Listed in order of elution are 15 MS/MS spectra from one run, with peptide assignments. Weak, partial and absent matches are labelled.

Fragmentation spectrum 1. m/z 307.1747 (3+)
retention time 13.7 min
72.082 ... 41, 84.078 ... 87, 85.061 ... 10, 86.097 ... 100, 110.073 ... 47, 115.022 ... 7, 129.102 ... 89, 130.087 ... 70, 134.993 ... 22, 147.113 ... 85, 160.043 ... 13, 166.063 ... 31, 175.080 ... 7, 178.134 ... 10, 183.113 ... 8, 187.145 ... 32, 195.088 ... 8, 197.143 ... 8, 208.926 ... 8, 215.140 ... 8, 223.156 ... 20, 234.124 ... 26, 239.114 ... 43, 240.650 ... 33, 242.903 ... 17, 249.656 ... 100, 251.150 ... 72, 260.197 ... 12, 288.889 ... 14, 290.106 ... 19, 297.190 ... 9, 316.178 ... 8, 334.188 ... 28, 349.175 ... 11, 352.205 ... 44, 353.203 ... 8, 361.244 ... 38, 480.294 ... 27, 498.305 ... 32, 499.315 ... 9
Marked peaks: 147.113 (y1), 349.175 (y3), 129.102 (y1-H2O), 130.087 (y1-NH3), 72.082 (immonium V), 86.097 (immonium L/I)
Candidate sequences:
  KLTEVDSK (confidence 0.80)

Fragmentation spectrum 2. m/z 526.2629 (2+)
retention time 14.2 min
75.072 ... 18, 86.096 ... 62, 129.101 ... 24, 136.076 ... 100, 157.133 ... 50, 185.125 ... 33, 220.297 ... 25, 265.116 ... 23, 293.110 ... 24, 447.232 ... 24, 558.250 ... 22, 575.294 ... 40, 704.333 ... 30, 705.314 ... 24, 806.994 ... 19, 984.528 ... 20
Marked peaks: 447.232 (y4), 575.294 (y5), 704.333 (y6), 157.133 (a2), 86.096 (immonium L/I), 136.076 (immonium Y)
Candidate sequences:
  LAYEQSQGR (confidence 0.90)
Modified residues: none; Error: +1.7 ppm; Share of listed intensity explained: 57%; Bonds covered: 3 of 8; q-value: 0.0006; Protein match: Membrane protein (SP_1972, A0A0H2URT0)

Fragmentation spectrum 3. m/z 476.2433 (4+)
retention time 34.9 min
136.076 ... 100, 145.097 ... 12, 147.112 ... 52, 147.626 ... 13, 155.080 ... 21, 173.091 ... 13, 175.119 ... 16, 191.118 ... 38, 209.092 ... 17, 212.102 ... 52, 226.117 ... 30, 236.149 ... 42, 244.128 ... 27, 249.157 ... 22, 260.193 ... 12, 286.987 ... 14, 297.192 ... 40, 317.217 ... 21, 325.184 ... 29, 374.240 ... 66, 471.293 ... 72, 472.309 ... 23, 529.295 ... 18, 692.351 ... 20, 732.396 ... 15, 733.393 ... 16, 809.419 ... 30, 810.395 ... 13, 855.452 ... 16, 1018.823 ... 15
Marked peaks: 147.112 (y1), 260.193 (y2), 317.217 (y3), 374.240 (y4), 471.293 (y5), 236.149 (y5++), 809.419 (y8), 173.091 (b2), 529.295 (b5), 692.351 (b6), 155.080 (b2-H2O), 145.097 (a2), 212.102 (internal PGG), 244.128 (internal DK), 325.184 (internal PGGL), 136.076 (immonium Y)
Candidate sequences:
  ATDKIYYTHSNHPGGLK (confidence 0.99)
Modified residues: none; Error: +0.5 ppm; Share of listed intensity explained: 67%; Bonds covered: 9 of 16; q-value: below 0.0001; Protein match: Large ribosomal subunit protein uL13 (rplM, A0A0H2UNF0)

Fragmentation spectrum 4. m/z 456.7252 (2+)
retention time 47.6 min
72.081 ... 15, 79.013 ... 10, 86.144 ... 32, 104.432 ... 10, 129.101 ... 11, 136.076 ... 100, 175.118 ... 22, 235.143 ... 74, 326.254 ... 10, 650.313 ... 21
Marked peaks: 175.118 (y1), 650.313 (y5), 235.143 (a2), 72.081 (immonium V), 136.076 (immonium Y)
Candidate sequences:
  YVMVNMR (confidence 0.90)
Modified residues: none; Error: +0.1 ppm; Share of listed intensity explained: 76%; Bonds covered: 2 of 6; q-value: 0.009; Protein match: Transcriptional regulator (SP_1942, A0A0H2US14)

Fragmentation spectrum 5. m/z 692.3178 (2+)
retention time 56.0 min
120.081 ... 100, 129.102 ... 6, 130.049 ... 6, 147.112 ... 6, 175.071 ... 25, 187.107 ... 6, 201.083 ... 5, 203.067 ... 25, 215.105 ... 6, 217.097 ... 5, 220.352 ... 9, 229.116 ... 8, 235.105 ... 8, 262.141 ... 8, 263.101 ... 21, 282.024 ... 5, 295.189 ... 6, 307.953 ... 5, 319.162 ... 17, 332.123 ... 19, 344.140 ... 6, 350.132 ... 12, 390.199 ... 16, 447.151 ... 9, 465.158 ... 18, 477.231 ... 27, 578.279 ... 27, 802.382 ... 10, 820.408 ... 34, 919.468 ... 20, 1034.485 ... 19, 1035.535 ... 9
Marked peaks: 147.112 (y1), 262.141 (y2), 319.162 (y3), 390.199 (y4), 477.231 (y5), 578.279 (y6), 820.408 (y8), 919.468 (y9), 1034.485 (y10), 203.067 (b2), 350.132 (b3), 465.158 (b4), 129.102 (y1-H2O), 802.382 (y8-H2O), 332.123 (b3-H2O), 447.151 (b4-H2O), 175.071 (a2), 187.107 (internal DV-CO), 215.105 (internal DV), 217.097 (internal SF-H2O), 235.105 (internal SF), 263.101 (internal FD), 120.081 (immonium F)
Candidate sequences:
  DSFDVELTSAGDK (confidence 0.99)
Modified residues: none; Error: +0.6 ppm; Share of listed intensity explained: 88%; Bonds covered: 10 of 12; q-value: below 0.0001; Protein match: Large ribosomal subunit protein bL12 (rplL, P0A471)

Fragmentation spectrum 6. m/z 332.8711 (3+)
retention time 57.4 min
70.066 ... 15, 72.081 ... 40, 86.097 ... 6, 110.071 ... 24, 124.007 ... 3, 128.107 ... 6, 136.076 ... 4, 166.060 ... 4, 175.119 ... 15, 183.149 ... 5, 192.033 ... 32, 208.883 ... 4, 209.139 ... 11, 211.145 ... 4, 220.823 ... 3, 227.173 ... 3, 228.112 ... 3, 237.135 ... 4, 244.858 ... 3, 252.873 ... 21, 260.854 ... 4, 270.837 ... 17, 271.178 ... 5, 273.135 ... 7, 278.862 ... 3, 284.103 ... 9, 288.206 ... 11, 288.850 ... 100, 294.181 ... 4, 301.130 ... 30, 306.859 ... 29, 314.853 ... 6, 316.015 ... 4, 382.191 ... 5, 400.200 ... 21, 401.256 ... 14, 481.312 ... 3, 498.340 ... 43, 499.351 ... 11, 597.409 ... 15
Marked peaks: 175.119 (y1), 288.206 (y2), 498.340 (y4), 597.409 (y5), 400.200 (b3), 271.178 (y2-NH3), 481.312 (y4-NH3), 382.191 (b3-H2O), 70.066 (immonium P), 72.081 (immonium V), 86.097 (immonium L/I), 110.071 (immonium H), 136.076 (immonium Y)
Candidate sequences:
  VYHVPLLR (confidence 0.99)
Modified residues: none; Error: -0.2 ppm; Share of listed intensity explained: 38%; Bonds covered: 4 of 7; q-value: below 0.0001; Protein match: Capsular polysaccharide biosynthesis protein Cps4H (cps4H, A0A0H2UNF4)

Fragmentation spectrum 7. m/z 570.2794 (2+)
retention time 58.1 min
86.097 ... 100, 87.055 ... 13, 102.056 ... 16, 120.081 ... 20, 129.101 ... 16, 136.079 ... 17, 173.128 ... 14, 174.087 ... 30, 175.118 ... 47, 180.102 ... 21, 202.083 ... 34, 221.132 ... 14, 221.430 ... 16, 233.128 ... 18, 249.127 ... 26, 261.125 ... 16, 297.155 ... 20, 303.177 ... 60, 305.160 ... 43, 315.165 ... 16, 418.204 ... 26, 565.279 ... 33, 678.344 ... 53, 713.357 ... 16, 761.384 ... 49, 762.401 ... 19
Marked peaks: 175.118 (y1), 303.177 (y3), 418.204 (y4), 565.279 (y5), 678.344 (y6), 202.083 (b2), 315.165 (b3), 297.155 (b3-H2O), 87.055 (a1), 174.087 (a2), 261.125 (internal IM[+15.9949]), 86.097 (immonium L/I), 120.081 (immonium F)
Candidate sequences:
  NSIM[+15.9949]LFDGAR (confidence 0.50)
  NSIM[+15.9949]IFDGAR (confidence 0.50)
I/L variants: identical fragment masses.

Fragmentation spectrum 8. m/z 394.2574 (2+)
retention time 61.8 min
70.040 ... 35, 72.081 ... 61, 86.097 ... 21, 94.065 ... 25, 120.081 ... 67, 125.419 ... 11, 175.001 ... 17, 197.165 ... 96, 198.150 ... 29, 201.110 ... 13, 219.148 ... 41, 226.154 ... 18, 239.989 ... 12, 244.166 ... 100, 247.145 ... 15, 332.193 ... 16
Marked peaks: 244.166 (y2), 247.145 (b2), 226.154 (y2-H2O), 219.148 (a2), 72.081 (immonium V), 86.097 (immonium L/I), 120.081 (immonium F)
Candidate sequences:
  VFLAIPK (confidence 0.80)

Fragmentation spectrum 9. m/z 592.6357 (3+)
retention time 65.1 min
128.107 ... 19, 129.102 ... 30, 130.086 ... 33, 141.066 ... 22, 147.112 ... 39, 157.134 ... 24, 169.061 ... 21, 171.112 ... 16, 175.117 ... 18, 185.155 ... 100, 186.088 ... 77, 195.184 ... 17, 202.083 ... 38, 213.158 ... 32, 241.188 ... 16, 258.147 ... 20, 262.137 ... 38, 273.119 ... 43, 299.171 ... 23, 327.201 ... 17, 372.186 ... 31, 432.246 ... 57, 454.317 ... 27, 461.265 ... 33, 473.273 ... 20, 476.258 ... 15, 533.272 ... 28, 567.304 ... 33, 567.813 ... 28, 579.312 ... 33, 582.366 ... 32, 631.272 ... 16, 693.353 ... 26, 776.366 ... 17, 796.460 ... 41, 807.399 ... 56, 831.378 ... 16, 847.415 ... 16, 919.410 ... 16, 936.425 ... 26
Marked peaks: 147.112 (y1), 262.137 (y2), 432.246 (y4), 579.312 (y5), 693.353 (y6), 807.399 (y7), 936.425 (y8), 213.158 (b2), 327.201 (b3), 129.102 (y1-H2O), 130.086 (y1-NH3), 919.410 (y8-NH3), 567.304 (b6-NH3), 273.119 (internal NSA), 372.186 (internal NSAV)
Candidate sequences:
  VLNSAVANAENNFGLDK (confidence 0.99)
Modified residues: none; Error: +0.2 ppm; Share of listed intensity explained: 42%; Bonds covered: 9 of 16; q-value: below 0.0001; Protein match: Large ribosomal subunit protein uL22 (rplV, P61182)

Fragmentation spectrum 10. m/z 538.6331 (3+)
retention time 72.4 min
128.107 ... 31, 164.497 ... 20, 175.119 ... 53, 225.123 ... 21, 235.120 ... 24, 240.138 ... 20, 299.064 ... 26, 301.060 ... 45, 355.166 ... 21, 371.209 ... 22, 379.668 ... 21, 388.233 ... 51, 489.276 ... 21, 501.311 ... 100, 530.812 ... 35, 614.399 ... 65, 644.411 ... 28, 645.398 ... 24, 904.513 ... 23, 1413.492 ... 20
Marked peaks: 175.119 (y1), 388.233 (y3), 501.311 (y4), 614.399 (y5), 371.209 (y3-NH3), 235.120 (internal PH)
Candidate sequences:
  IPHYFDQVLLVNR (confidence 0.90)
Modified residues: none; Error: +3.0 ppm; Share of listed intensity explained: 47%; Bonds covered: 4 of 12; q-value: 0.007; Protein match: Manganese ABC transporter, ATP-binding protein (psaB, A0A0H2UR84)

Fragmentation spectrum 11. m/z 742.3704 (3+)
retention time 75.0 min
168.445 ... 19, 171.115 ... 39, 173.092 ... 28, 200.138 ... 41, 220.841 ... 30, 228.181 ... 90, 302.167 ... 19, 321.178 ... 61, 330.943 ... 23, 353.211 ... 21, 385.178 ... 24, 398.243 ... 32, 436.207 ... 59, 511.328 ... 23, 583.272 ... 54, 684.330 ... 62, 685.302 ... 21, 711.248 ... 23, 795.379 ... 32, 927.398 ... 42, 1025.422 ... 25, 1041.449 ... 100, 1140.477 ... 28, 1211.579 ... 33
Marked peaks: 321.178 (y3), 436.207 (y4), 583.272 (y5), 684.330 (y6), 927.398 (y8), 1041.449 (y9), 1211.579 (y11), 171.115 (b2), 398.243 (b4), 511.328 (b5), 173.092 (internal TA)
Candidate sequences:
  GILNISDTVTAVNDQTFDSSK (confidence 0.90)
Modified residues: none; Error: +1.5 ppm; Share of listed intensity explained: 57%; Bonds covered: 10 of 20; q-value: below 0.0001; Protein match: endopeptidase La (SP_1967, A0A0H2URQ4)

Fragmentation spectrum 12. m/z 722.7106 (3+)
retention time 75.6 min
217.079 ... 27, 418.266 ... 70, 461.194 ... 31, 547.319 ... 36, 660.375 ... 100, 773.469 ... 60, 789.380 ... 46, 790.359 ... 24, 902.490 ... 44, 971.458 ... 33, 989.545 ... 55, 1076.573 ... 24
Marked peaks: 418.266 (y4), 547.319 (y5), 773.469 (y7), 989.545 (y9), 1076.573 (y10), 789.380 (b7), 217.079 (internal SE)
Candidate sequences:
  KAPTFDELSTSSEILETGIK (confidence 0.90)
Modified residues: none; Error: -0.2 ppm; Share of listed intensity explained: 58%; Bonds covered: 6 of 19; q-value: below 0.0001; Protein match: ATP synthase subunit beta (atpD, Q97PT6)

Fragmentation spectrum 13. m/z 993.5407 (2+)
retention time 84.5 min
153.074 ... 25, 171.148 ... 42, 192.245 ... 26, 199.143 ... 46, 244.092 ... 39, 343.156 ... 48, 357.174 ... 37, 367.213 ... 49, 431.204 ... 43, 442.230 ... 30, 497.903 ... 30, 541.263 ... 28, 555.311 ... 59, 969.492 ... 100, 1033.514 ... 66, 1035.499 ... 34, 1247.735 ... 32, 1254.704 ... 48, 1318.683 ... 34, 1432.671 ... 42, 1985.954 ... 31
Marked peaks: 431.204 (y3), 1033.514 (y8), 1318.683 (y11), 199.143 (b2), 442.230 (b4), 555.311 (b5), 171.148 (a2), 357.174 (internal ENL)
Candidate sequences:
  VVENLLATLPTYLQHM[+15.9949]K (confidence 0.90)
Modified residues: oxidation on M16; Error: +0.6 ppm; Share of listed intensity explained: 40%; Bonds covered: 6 of 16; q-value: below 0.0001; Protein match: Septation ring formation regulator EzrA (ezrA, Q97RK0)

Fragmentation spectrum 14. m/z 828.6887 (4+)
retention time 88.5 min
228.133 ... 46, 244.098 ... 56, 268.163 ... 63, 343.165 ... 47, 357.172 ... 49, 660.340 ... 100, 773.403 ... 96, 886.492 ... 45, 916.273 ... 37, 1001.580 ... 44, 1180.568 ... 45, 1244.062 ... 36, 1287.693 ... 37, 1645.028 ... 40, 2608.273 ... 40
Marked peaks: 660.340 (y6), 773.403 (y7), 886.492 (y8)
Candidate sequences:
  VVENLLATLPTYLQHM[+15.9949]KENNTLLGEDIAR (confidence 0.60)

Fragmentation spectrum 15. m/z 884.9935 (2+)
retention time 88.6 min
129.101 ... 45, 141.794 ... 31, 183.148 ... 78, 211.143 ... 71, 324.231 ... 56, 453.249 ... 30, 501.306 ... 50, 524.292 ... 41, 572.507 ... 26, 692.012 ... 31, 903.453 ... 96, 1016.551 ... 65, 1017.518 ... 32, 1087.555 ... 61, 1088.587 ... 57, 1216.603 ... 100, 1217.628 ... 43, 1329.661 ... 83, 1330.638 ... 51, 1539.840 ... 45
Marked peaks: 501.306 (y4), 903.453 (y8), 1016.551 (y9), 1087.555 (y10), 1216.603 (y11), 1539.840 (y14)
Candidate sequences:
  KTPLLEALSEADNVLR (confidence 0.90)
Modified residues: none; Error: -0.3 ppm; Share of listed intensity explained: 38%; Bonds covered: 6 of 15; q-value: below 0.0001; Protein match: Cell division protein FtsZ (ftsZ, A0A0H2UR32)

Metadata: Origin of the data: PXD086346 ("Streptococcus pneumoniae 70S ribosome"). Species of origin: Streptococcus pneumoniae TIGR4. Experimental condition: strain: TIGR4; material: purified 70S ribosome; genotype: wild type; extract: in-gel trypsin digest, three gel slices. enzyme=trypsin. Data were collected on Q Exactive HF.